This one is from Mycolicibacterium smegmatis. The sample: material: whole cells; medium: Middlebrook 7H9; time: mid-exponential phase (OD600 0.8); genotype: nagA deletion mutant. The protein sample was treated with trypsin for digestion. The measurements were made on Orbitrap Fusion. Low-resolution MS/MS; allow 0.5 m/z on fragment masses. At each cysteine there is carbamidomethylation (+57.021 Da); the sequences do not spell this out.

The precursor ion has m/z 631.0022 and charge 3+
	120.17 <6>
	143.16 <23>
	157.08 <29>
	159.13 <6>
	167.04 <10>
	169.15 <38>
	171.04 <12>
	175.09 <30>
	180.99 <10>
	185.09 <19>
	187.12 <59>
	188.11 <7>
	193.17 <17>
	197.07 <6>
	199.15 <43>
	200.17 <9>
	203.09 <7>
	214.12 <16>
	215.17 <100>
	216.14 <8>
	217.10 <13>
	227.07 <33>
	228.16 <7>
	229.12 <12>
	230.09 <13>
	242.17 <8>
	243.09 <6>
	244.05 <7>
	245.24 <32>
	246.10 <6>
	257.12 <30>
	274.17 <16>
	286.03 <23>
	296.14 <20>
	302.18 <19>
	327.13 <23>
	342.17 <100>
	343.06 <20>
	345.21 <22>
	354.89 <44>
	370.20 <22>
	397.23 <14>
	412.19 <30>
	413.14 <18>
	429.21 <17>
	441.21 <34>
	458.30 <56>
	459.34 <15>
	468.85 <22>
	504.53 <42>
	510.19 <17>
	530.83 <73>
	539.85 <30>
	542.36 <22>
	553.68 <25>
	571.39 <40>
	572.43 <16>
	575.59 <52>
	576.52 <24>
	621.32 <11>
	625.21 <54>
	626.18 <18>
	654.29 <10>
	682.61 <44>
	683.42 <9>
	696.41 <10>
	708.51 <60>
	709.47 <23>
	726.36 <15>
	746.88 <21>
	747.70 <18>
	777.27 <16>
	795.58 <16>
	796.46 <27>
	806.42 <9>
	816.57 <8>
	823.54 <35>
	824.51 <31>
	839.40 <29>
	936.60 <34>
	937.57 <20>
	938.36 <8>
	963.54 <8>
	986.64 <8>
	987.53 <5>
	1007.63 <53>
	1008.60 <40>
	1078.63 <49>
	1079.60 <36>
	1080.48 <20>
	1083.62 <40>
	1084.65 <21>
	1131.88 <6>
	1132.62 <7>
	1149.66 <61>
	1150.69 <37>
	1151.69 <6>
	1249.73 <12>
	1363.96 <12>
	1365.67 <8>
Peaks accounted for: y1 +R (175.09), y2 +V (274.17), y3 +A (345.21), y4 +L (458.30), y5 +L (571.39), y6 +H (708.51), y6^2+ (354.89), y7 +D (823.54), y8 +L (936.60), y8^2+ (468.85), y9 +A (1007.63), y9^2+ (504.53), y10 +A (1078.63), y10^2+ (539.85), y11 +A (1149.66), y11^2+ (575.59), y13^2+ +DV (682.61), y14^2+ +E (746.88), y15^2+ +P (795.58), b2 +VD (215.17), b3 +S (302.18), y11-NH3 (1132.62), b2-H2O (197.07), b5-H2O (510.19), a2 (187.12), y15^3+ or y10-H2O^2+ (530.83), y4 isotope (459.34), y5 isotope (572.43), y6 isotope (709.47), y8 isotope (937.57), y9 isotope (1008.60), y10 isotope (1079.60), y11 isotope (1150.69)
Best match: VDSPEDVAAALDHLLAVR
Assignment confidence: 0.99
Runners-up: none
Molecular formula: C82H135N23O28
Precursor mass error: +0.0 ppm
Explained intensity: 49%
Bonds covered: 15 of 17
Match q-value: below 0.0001
Protein match: Trehalose 6-phosphate phosphatase (otsB, A0R529)
Taxon: Mycolicibacterium smegmatis
Stretches of unproven order: V1-D2, D6-V7